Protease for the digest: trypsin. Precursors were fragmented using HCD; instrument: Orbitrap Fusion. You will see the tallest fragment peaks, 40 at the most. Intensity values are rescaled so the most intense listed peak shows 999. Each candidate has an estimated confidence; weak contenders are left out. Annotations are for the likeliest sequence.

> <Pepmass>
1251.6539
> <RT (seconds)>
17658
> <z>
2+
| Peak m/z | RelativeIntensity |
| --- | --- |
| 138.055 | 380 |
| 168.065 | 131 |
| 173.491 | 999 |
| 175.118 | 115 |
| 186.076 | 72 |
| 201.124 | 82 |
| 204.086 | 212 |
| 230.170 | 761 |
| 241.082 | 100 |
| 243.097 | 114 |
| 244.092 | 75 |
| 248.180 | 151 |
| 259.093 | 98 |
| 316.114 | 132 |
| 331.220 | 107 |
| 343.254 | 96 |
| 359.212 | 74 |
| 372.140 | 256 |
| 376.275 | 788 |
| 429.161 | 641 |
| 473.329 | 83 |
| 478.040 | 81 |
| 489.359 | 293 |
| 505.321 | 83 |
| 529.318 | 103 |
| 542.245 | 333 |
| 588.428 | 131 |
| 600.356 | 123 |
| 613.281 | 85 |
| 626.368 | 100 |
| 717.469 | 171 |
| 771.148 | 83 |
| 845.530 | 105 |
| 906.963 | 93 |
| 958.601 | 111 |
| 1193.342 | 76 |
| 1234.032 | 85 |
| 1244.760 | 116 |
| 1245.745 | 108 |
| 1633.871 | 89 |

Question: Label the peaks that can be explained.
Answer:
230.170,whole tag
241.082,int. EE-H2O
243.097,b2
259.093,int. EE
316.114,int. EEG
372.140,b3
376.275,y1
429.161,b4
489.359,y2
542.245,b5
588.428,y3
613.281,b6
717.469,y4
845.530,y5

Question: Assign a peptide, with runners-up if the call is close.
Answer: (+42.01)-AEEGIAAGGVM(+15.99)DVNTALQEVLK(+229.16)
Confidence: 99%

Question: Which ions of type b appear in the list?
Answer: b2, b3, b4, b5 and b6.

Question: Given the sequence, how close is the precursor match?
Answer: Taking 1251.6516 as the calculated m/z, the error equals +1.9 ppm.

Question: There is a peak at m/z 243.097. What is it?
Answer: Peak at m/z 243.097, assigned b2: the first 2 residues (AE), charge 1+.

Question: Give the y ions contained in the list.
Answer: y1, y2, y3, y4 and y5.